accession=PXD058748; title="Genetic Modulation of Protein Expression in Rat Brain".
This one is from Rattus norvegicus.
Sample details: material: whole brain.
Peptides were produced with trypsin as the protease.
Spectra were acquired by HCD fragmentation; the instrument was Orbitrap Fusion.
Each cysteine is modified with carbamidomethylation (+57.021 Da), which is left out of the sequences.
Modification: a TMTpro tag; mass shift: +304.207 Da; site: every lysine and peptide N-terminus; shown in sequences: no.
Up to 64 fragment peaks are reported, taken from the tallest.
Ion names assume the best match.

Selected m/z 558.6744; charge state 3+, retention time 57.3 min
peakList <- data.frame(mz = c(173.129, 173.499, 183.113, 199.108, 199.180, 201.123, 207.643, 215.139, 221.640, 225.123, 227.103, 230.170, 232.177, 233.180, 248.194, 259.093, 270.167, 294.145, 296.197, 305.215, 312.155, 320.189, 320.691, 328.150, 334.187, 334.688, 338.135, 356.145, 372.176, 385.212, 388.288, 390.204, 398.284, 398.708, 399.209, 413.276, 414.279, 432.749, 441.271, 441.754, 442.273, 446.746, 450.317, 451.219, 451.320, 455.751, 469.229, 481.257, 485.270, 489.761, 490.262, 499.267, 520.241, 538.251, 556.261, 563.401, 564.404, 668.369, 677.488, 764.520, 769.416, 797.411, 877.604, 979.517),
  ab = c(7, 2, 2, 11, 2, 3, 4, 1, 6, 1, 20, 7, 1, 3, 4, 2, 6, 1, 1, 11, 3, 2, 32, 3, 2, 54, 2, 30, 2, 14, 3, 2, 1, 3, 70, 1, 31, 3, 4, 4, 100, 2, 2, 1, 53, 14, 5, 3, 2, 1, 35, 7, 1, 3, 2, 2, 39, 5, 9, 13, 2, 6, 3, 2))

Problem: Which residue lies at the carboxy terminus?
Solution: K, lysine.

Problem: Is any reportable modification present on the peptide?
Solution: No reportable modification.

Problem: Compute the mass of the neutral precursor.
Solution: Mass (neutral) 1673.001 Da, computed as (m/z − 1.00728) × 3.

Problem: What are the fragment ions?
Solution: 451.320 (y1 +K), 564.404 (y2 +L), 677.488 (y3 +L), 764.520 (y4 +S), 877.604 (y5 +L), 442.273 (b1 +H), 221.640 (b1(2+)), 270.167 (b2(2+) +P), 668.369 (b3 +E), 334.688 (b3(2+)), 797.411 (b4 +E), 399.209 (b4(2+)), 455.751 (b5(2+) +L), 499.267 (b6(2+) +S), 390.204 (b4-18(2+)), 446.746 (b5-18(2+)), 979.517 (b6-18), 490.262 (b6-18(2+)), 414.279 (a1), 769.416 (a4), 173.129 (internal LS-28), 183.113 (internal LS-18), 199.108 (internal PE-28), 201.123 (internal LS), 227.103 (internal PE), 259.093 (internal EE), 338.135 (internal PEE-18), 356.145 (internal PEE), 372.176 (internal EEL), 469.229 (internal PEEL), 556.261 (internal PEELS), 305.215 (intact tag)

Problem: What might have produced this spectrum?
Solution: {"HPEELSLLK": "99%"}